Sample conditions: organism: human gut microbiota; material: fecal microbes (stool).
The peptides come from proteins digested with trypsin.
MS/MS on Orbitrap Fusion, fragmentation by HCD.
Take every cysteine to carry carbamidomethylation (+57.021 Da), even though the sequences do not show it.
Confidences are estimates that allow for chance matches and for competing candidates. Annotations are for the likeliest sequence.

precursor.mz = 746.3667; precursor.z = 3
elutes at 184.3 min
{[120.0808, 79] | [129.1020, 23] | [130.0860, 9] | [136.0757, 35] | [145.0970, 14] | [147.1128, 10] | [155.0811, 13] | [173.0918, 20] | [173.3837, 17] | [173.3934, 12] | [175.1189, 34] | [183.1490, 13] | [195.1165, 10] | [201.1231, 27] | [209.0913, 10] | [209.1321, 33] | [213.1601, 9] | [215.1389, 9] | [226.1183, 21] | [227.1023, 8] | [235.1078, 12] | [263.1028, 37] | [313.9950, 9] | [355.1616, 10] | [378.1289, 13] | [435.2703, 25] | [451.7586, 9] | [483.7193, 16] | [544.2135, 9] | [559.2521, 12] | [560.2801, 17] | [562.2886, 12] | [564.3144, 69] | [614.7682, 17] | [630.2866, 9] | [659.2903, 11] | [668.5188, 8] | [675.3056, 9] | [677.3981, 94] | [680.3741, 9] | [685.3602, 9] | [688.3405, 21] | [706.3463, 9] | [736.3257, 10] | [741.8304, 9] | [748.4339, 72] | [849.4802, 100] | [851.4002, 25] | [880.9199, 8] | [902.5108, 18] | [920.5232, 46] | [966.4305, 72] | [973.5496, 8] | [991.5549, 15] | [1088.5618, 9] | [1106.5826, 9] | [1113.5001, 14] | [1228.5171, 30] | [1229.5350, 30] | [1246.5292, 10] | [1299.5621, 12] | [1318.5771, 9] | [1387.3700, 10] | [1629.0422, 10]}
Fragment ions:
175.1189: y1+ +R
435.2703: y3+ +FL
564.3144: y4+ +E
677.3981: y5+ +I
748.4339: y6+ +A
849.4802: y7+ +T
920.5232: y8+ +A
991.5549: y9+ +A
1106.5826: y10+ +D
227.1023: b2+ +EP
706.3463: b6+
1246.5292: b10+
659.2903: b11++ +A
902.5108: y8-H2O+
451.7586: y8-H2O++
973.5496: y9-H2O+
1088.5618: y10-H2O+
209.0913: b2-H2O+
560.2801: b5-H2O+
688.3405: b6-H2O+
851.4002: b7-H2O+
966.4305: b8-H2O+
483.7193: b8-H2O++
1113.5001: b9-H2O+
1228.5171: b10-H2O+
614.7682: b10-H2O++
1299.5621: b11-H2O+
736.3257: b13-H2O++
145.0970: internal AT-CO
155.0811: internal AT-H2O
173.0918: internal AT
215.1389: internal TL
235.1078: internal DF-CO
263.1028: internal DF
378.1289: internal DFD
544.2135: internal HQYD
120.0808: imm. F
136.0757: imm. Y
Top hit: EPTLHQYDFDAATAIEFLR
Probability: 0.99
Mass error: -0.8 ppm; Order taken from the database: E1-P2, T3-Q6, Y7-F9, F17-L18